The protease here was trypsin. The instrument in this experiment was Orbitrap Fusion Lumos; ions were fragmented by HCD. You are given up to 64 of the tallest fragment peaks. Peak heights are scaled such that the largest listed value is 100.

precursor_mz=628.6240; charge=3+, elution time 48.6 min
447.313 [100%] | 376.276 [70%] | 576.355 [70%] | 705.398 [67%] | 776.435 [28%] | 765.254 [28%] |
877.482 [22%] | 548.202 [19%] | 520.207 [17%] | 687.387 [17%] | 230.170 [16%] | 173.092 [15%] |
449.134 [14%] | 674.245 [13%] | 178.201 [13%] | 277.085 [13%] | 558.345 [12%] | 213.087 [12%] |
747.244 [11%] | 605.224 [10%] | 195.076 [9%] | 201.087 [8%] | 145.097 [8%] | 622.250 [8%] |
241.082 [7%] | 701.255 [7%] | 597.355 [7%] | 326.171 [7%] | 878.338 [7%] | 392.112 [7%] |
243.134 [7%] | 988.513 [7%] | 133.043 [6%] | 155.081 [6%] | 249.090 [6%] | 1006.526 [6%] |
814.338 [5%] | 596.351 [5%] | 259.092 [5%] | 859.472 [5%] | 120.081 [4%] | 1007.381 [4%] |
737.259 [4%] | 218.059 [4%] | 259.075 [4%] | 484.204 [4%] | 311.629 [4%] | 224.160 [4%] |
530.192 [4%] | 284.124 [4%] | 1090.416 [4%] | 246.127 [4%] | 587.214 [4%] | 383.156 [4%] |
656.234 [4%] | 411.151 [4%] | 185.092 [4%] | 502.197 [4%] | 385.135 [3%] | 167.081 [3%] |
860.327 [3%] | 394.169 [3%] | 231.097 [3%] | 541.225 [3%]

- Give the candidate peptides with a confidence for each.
  M[Oxidation]EDGVGC[Carbamidomethyl]LETAEEAK[TMT6plex]
ID confidence: confident, 99%

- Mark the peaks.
  376.276 is y1, 447.313 is y2, 224.160 is y2^2, 576.355 is y3, 705.398 is y4, 776.435 is y5, 877.482 is y6, 1006.526 is y7, 277.085 is b2, 392.112 is b3, 449.134 is b4, 548.202 is b5, 605.224 is b6, 765.254 is b7, 878.338 is b8, 1007.381 is b9, 558.345 is y3-H2O, 687.387 is y4-H2O, 859.472 is y6-H2O, 988.513 is y7-H2O, 213.087 is b2-CH4SO, 259.075 is b2-H2O, 385.135 is b4-CH4SO, 484.204 is b5-CH4SO, 530.192 is b5-H2O, 541.225 is b6-CH4SO, 587.214 is b6-H2O, 701.255 is b7-CH4SO, 747.244 is b7-H2O, 814.338 is b8-CH4SO, 860.327 is b8-H2O, 1090.416 is b10-H2O, 249.090 is a2, 520.207 is a5, 737.259 is a7, 145.097 is internal-TA-CO, 155.081 is internal-TA-H2O, 173.092 is internal-TA, 201.087 is internal-AE, 218.059 is internal-GC[Carbamidomethyl], 231.097 is internal-ET, 241.082 is internal-EE-H2O, 243.134 is internal-LE, 259.092 is internal-EE, 133.043 is immonium C(cam), 230.170 is whole tag